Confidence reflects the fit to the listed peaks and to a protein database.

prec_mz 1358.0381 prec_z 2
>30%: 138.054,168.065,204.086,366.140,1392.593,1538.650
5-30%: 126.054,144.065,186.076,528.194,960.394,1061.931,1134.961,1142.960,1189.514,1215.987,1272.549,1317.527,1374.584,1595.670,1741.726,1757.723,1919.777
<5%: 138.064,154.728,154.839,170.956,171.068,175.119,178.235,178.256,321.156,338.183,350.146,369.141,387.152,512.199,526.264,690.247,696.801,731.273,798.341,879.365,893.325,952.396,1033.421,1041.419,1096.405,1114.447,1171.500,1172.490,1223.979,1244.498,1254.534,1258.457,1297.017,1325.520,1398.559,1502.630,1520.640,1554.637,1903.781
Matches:
1. EEQYNSTYR carrying about 1525 Da of N-glycan of unsettled composition, taking the precursor as the M+1 isotope peak (prob. 90%)
Measured neutral mass: 2714.062 Da
Peak annotations:
175.119 y1+
338.183 y2+
526.264 y4+
387.152 b3+
321.156 y2-NH3+
369.141 b3-H2O+
138.054 HexNAc fragment
144.065 HexNAc fragment
168.065 HexNAc-2H2O
186.076 HexNAc-H2O
204.086 HexNAc
366.140 HexHexNAc
512.199 HexHexNAcFuc
528.194 Hex2HexNAc
696.801 Y1++
798.341 Y2++
879.365 Y3++
960.394 Y4++
1041.419 Y5++
1189.514 Y0+
1392.593 Y1+
1538.650 Y1+Fuc+
1595.670 Y2+
1741.726 Y2+Fuc+
1757.723 Y3+
1919.777 Y4+

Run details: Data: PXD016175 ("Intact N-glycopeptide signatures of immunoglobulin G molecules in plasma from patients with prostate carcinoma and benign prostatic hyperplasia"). The sample: organism: Homo sapiens; material: blood plasma, purified IgG; clinical group: benign prostatic hyperplasia; extract: HILIC N-glycopeptide enrichment. Proteins were subjected to digestion with trypsin. Fragmentation by HCD; spectra measured on Orbitrap Fusion Lumos.